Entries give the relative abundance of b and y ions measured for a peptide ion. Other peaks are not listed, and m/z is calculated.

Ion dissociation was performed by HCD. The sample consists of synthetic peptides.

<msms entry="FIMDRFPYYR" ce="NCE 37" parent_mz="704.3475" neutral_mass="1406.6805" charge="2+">
<peak_list>
<peak mz="1233.576" height="13" assignment="b(9)"/>
<peak mz="1070.513" height="25" assignment="b(8)"/>
<peak mz="810.397" height="18" assignment="b(6)"/>
<peak mz="745.367" height="47" assignment="y(5)"/>
<peak mz="663.328" height="38" assignment="b(5)"/>
<peak mz="630.813" height="8" assignment="y(9) 2+"/>
<peak mz="598.298" height="58" assignment="y(4)"/>
<peak mz="574.271" height="4" assignment="y(8) 2+"/>
<peak mz="508.751" height="6" assignment="y(7) 2+"/>
<peak mz="501.246" height="7" assignment="y(3)"/>
<peak mz="451.238" height="96" assignment="y(6) 2+"/>
<peak mz="392.200" height="6" assignment="b(3)"/>
<peak mz="338.182" height="11" assignment="y(2)"/>
<peak mz="261.160" height="42" assignment="b(2)"/>
<peak mz="175.119" height="100" assignment="y(1)"/>
</peak_list>
</msms>

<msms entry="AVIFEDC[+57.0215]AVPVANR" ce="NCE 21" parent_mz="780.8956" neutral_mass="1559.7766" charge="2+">
<peak_list>
<peak mz="1390.678" height="2" assignment="y(12)"/>
<peak mz="1277.594" height="13" assignment="y(11)"/>
<peak mz="1201.592" height="2" assignment="b(11)"/>
<peak mz="1130.526" height="12" assignment="y(10)"/>
<peak mz="1005.471" height="32" assignment="b(9)"/>
<peak mz="1001.483" height="14" assignment="y(9)"/>
<peak mz="906.403" height="12" assignment="b(8)"/>
<peak mz="886.456" height="8" assignment="y(8)"/>
<peak mz="835.365" height="7" assignment="b(7)"/>
<peak mz="726.426" height="7" assignment="y(7)"/>
<peak mz="695.843" height="11" assignment="y(12) 2+"/>
<peak mz="675.335" height="4" assignment="b(6)"/>
<peak mz="655.389" height="11" assignment="y(6)"/>
<peak mz="639.301" height="11" assignment="y(11) 2+"/>
<peak mz="560.308" height="5" assignment="b(5)"/>
<peak mz="556.320" height="100" assignment="y(5)"/>
<peak mz="459.267" height="2" assignment="y(4)"/>
<peak mz="431.265" height="5" assignment="b(4)"/>
<peak mz="360.199" height="9" assignment="y(3)"/>
<peak mz="289.162" height="5" assignment="y(2)"/>
<peak mz="284.197" height="12" assignment="b(3)"/>
<peak mz="175.119" height="2" assignment="y(1)"/>
<peak mz="171.113" height="5" assignment="b(2)"/>
</peak_list>
</msms>

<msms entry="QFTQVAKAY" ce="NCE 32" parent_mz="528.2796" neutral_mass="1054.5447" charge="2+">
<peak_list>
<peak mz="927.493" height="8" assignment="y(8)"/>
<peak mz="780.425" height="39" assignment="y(7)"/>
<peak mz="679.377" height="19" assignment="y(6)"/>
<peak mz="675.346" height="11" assignment="b(6)"/>
<peak mz="604.309" height="4" assignment="b(5)"/>
<peak mz="551.319" height="59" assignment="y(5)"/>
<peak mz="505.241" height="6" assignment="b(4)"/>
<peak mz="452.250" height="81" assignment="y(4)"/>
<peak mz="437.743" height="8" assignment="b(8) 2+"/>
<peak mz="381.213" height="67" assignment="y(3)"/>
<peak mz="377.182" height="26" assignment="b(3)"/>
<peak mz="340.192" height="3" assignment="y(6) 2+"/>
<peak mz="276.134" height="26" assignment="b(2)"/>
<peak mz="253.118" height="50" assignment="y(2)"/>
<peak mz="182.081" height="100" assignment="y(1)"/>
</peak_list>
</msms>

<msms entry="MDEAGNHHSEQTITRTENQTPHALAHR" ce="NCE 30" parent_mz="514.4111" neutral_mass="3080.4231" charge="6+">
<peak_list>
<peak mz="801.448" height="57" assignment="y(7)"/>
<peak mz="776.391" height="18" assignment="y(20) 3+"/>
<peak mz="730.705" height="19" assignment="y(19) 3+"/>
<peak mz="704.395" height="28" assignment="y(6)"/>
<peak mz="701.695" height="6" assignment="y(18) 3+"/>
<peak mz="684.633" height="9" assignment="b(18) 3+"/>
<peak mz="658.680" height="21" assignment="y(17) 3+"/>
<peak mz="637.323" height="7" assignment="y(11) 2+"/>
<peak mz="618.739" height="18" assignment="b(11) 2+"/>
<peak mz="615.994" height="55" assignment="y(16) 3+"/>
<peak mz="582.312" height="50" assignment="y(15) 3+"/>
<peak mz="572.802" height="6" assignment="y(10) 2+"/>
<peak mz="567.336" height="100" assignment="y(5)"/>
<peak mz="554.709" height="11" assignment="b(10) 2+"/>
<peak mz="544.617" height="72" assignment="y(14) 3+"/>
<peak mz="496.299" height="55" assignment="y(4)"/>
<peak mz="451.751" height="9" assignment="y(8) 2+"/>
<peak mz="446.672" height="2" assignment="b(8) 2+"/>
<peak mz="412.828" height="3" assignment="b(11) 3+"/>
<peak mz="401.228" height="85" assignment="y(7) 2+"/>
<peak mz="383.215" height="34" assignment="y(3)"/>
<peak mz="376.117" height="13" assignment="b(3)"/>
<peak mz="352.701" height="39" assignment="y(6) 2+"/>
<peak mz="312.178" height="10" assignment="y(2)"/>
<peak mz="284.172" height="3" assignment="y(5) 2+"/>
<peak mz="267.821" height="2" assignment="y(7) 3+"/>
<peak mz="247.075" height="42" assignment="b(2)"/>
<peak mz="175.119" height="41" assignment="y(1)"/>
<peak mz="156.593" height="1" assignment="y(2) 2+"/>
</peak_list>
</msms>